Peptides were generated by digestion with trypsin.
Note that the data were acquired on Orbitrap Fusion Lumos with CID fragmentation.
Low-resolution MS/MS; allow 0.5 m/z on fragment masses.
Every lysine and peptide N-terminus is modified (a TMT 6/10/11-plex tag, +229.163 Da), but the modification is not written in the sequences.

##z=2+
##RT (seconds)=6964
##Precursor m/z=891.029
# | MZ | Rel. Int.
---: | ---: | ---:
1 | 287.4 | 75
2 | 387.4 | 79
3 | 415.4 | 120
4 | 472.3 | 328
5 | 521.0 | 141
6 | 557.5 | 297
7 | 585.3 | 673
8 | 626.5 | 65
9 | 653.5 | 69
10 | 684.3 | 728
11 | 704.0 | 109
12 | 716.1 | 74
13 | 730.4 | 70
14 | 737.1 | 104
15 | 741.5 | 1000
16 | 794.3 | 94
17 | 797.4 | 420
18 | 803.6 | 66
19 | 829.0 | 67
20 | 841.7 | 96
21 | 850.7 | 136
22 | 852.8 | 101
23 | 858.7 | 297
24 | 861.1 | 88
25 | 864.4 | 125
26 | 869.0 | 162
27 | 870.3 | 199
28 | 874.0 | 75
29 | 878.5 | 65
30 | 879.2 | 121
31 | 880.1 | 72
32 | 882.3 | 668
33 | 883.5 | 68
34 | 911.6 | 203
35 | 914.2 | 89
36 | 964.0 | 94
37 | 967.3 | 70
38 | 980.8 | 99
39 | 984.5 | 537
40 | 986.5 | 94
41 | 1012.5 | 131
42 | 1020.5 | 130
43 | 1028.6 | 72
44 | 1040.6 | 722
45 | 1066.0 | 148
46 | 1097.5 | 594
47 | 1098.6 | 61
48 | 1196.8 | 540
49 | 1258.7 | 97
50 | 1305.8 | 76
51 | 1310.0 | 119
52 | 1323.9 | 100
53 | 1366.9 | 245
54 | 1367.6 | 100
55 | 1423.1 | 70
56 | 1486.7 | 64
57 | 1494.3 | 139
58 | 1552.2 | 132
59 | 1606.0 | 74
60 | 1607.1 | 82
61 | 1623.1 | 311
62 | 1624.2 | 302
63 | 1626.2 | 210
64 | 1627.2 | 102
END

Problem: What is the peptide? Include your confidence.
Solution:
1. GQGIVLNEPSVVAIR (99%)

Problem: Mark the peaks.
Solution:
b1	287.4
a2	387.4
b2	415.4
b3	472.3
y5	557.5
b4	585.3
y6-H2O	626.5
b5	684.3
y7	741.5
b6	797.4
y8	870.3
parent-H2O++	882.3
b7	911.6
y9	984.5
a8	1012.5
b8	1040.6
y10	1097.5
y10 iso1	1098.6
y11	1196.8
b11-H2O	1305.8
y12	1310.0
b11	1323.9
y13	1366.9
b14	1607.1

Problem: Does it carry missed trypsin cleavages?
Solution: None were missed.

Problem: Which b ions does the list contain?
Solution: b1, b2, b3, b4, b5, b6, b7, b8, b11 and b14.

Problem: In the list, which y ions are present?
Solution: y5, y7, y8, y9, y10, y11, y12 and y13.

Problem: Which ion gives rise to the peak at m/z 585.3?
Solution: It is b4 at m/z 585.3: the first 4 residues (GQGI), charge 1+.